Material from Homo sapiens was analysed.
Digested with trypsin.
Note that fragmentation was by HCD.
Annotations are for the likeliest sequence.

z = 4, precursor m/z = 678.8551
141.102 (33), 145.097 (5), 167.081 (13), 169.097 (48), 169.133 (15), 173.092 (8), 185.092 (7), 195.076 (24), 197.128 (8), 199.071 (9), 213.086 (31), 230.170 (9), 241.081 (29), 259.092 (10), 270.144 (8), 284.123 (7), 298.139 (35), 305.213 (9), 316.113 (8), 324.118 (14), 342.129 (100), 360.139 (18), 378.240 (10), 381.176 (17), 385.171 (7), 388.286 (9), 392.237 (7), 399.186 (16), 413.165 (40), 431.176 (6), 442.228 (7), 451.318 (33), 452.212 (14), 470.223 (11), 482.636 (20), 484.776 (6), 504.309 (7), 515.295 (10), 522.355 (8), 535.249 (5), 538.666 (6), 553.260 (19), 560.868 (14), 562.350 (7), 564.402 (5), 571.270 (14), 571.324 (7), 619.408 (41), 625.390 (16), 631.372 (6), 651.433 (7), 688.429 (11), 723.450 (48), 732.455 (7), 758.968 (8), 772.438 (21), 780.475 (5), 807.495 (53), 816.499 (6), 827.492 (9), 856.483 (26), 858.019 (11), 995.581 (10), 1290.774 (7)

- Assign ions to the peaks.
  y1 = 451.32 | y2 = 522.36 | y3 = 619.41 | y8 2+ = 772.44 | y8 3+ = 515.30 | y10 2+ = 856.48 | y10 3+ = 571.32 | b2 = 259.09 | b3 = 360.14 | b4 = 431.18 | y4-H3PO4 = 688.43 | y5-H3PO4 2+ = 560.87 | y6-H3PO4 2+ = 625.39 | y8-H3PO4 2+ = 723.45 | y9-H3PO4 2+ = 758.97 | y10-H3PO4 2+ = 807.50 | y11-H3PO4 2+ = 858.02 | b2-H2O = 241.08 | b3-H2O = 342.13 | b4-H2O = 413.17 | int(AP-CO) = 141.10 | int(TA-CO) = 145.10 | int(AP) = 169.10 | int(PV-CO) = 169.13 | int(TA) = 173.09 | int(PV) = 197.13 | int(TAP) = 270.14 | int(PAE) = 298.14 | int(ETAP) = 399.19 | int(PAETA) = 470.22 | int(EK[TMTpro]) = 562.35 | int(PAETAT) = 571.27 | intact tag = 305.21

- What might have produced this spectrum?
  1) [Acetyl]-SETAPAETATPAPVEK[TMTpro]S[Phospho]PAK[TMTpro] | 99%

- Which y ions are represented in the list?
  y1, y2, y3, y8 and y10.

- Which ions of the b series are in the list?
  b2, b3 and b4.

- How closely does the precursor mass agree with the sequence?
  That is an error of -0.1 ppm, since the calculated m/z is 678.8552.

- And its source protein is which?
  Histone H1.5 (H1-5, P16401), residues 2 to 21.